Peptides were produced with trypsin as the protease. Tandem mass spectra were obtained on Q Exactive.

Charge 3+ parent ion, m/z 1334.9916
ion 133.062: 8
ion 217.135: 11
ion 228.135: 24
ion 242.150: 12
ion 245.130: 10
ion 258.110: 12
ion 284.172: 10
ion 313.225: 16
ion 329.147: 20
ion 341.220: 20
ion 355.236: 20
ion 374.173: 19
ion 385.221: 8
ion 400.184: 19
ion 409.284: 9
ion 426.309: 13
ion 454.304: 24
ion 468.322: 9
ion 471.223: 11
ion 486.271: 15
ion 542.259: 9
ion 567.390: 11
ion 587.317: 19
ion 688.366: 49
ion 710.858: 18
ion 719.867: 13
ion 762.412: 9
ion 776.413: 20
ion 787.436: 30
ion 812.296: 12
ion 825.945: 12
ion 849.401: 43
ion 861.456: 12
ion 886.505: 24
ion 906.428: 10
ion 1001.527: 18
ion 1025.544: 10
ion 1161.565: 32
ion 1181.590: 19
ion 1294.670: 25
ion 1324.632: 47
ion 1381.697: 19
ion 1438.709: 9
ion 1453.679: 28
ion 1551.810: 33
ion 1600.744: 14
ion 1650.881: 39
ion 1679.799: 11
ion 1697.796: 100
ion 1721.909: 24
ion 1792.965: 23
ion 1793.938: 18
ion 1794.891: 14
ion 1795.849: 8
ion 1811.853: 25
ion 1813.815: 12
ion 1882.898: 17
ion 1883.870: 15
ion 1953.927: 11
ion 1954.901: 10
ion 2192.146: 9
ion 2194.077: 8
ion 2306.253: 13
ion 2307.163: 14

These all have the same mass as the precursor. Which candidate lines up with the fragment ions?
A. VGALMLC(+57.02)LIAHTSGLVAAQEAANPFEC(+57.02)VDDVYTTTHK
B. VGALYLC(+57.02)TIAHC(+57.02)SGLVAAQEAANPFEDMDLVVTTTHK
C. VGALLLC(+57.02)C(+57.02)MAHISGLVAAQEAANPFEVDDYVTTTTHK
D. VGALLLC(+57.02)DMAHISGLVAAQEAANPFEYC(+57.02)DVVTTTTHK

Answer: D

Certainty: almost certain
Peaks accounted for: 217.135: int. PF-CO, 228.135: b3, 242.150: int. GAL, 245.130: int. PF, 258.110: int. QE, 284.172: y2, 313.225: a4, 329.147: int. AQE, 341.220: b4, 355.236: int. GALL, 374.173: int. PFE, 385.221: y3, 400.184: int. AAQE, 426.309: a5, 454.304: b5, 486.271: y4, 567.390: b6, 587.317: y5, 688.366: y6, 710.858: b14-H2O++, 719.867: b14++, 776.413: b15++, 787.436: y7, 812.296: int. PFEYC(+57.02)D, 825.945: b16++, 849.401: y14++, 861.456: b17++, 886.505: y8, 906.428: y15++, 1001.527: y9, 1025.544: b20++, 1161.565: y10, 1181.590: b11, 1294.670: b12, 1324.632: y11, 1381.697: b13, 1438.709: b14, 1453.679: y12, 1551.810: b15, 1600.744: y13, 1650.881: b16, 1679.799: y14-H2O, 1697.796: y14, 1721.909: b17, 1792.965: b18, 1811.853: y15, 1882.898: y16, 1953.927: y17, 2192.146: b22